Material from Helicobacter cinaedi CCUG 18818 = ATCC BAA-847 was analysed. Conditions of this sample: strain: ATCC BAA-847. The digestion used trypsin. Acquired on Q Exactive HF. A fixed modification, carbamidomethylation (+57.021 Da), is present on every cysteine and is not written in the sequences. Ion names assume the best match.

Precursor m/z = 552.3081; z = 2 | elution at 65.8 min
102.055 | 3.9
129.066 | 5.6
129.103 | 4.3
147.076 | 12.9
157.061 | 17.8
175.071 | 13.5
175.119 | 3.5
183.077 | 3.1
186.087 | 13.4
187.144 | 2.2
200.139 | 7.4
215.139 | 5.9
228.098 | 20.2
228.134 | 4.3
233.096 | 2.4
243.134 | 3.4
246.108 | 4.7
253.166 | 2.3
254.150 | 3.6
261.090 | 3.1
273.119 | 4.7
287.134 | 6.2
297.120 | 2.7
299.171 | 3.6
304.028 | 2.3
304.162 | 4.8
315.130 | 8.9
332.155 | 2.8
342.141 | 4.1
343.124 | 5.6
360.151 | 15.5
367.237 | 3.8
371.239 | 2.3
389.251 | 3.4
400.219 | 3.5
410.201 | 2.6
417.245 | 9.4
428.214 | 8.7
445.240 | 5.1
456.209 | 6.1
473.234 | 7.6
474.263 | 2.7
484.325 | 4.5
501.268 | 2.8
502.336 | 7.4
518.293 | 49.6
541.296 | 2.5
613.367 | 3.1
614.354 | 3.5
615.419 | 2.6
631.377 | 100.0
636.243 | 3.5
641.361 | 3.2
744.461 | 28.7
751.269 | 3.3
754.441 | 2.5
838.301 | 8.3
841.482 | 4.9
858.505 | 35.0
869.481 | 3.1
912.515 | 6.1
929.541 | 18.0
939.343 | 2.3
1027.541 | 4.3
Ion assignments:
y2 +RE	304.162
y3 +L	417.245
y4 +T	518.293
y5 +I	631.377
y6 +I	744.461
y7 +N	858.505
y8 +A	929.541
b2 +SS	175.071
b3 +A	246.108
b4 +N	360.151
b5 +I	473.234
y2-NH3	287.134
y3-NH3	400.219
y4-NH3	501.268
y5-H2O	613.367
y5-NH3	614.354
y7-NH3	841.482
y8-NH3	912.515
b2-H2O	157.061
b3-H2O	228.098
b4-H2O	342.141
b4-NH3	343.124
b5-NH3	456.209
a2	147.076
a4	332.155
a5	445.240
internal AN	186.087
internal IT-CO	187.144
internal NI-CO	200.139
internal IT	215.139
internal NI	228.134
internal SAN	273.119
internal ANI	299.171
internal TLR	371.239
internal ITLR	484.325
imm. E	102.055
Suggested sequence: SSANIITLRE - very high, 99%
Theoretical neutral mass: 1102.5982 Da
Precursor error: +3.1 ppm
Matched intensity: 80%
Source protein: SurA N-terminal domain protein (HCBAA847_0159, A0AAI8MLA8)
Location: 267-276
Taxon: Helicobacter cinaedi
Measured neutral mass: 1102.602 Da
Order taken from the database: R9-E10